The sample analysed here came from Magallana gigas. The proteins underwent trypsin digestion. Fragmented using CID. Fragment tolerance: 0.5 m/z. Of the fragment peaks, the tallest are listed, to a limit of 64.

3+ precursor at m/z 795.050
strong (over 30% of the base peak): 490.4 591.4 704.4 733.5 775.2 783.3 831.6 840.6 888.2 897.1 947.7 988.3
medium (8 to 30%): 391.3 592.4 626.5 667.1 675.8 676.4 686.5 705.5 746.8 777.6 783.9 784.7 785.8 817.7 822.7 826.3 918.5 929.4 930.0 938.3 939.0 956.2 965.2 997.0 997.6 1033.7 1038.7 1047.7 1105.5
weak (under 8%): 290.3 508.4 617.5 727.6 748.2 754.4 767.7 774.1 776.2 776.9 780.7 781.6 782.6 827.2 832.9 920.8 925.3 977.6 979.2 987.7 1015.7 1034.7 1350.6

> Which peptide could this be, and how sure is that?
GAGPTAAGESHEDAVDTILTVTDR (confidence 0.99)

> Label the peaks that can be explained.
290.3 y2+; 391.3 y3+; 490.4 y4+; 591.4 y5+; 704.4 y6+; 817.7 y7+; 1033.7 y9+; 929.4 y17++; 965.2 y18++; 626.5 b14++; 1350.6 b15+; 675.8 b15++; 733.5 b16++; 840.6 b18++; 897.1 b19++; 947.7 b20++; 997.0 b21++; 1047.7 b22++; 1105.5 b23++; 686.5 y6-H2O+; 1015.7 y9-H2O+; 956.2 y18-H2O++; 617.5 b14-H2O++; 667.1 b15-H2O++; 775.2 b17-H2O++; 831.6 b18-H2O++; 888.2 b19-H2O++; 988.3 b21-H2O++; 1038.7 b22-H2O++; 783.9 b17++ or y14-H2O++; 918.5 y8+ or b11-H2O+; 592.4 y5+ M+1; 705.5 y6+ M+1; 1034.7 y9+ M+1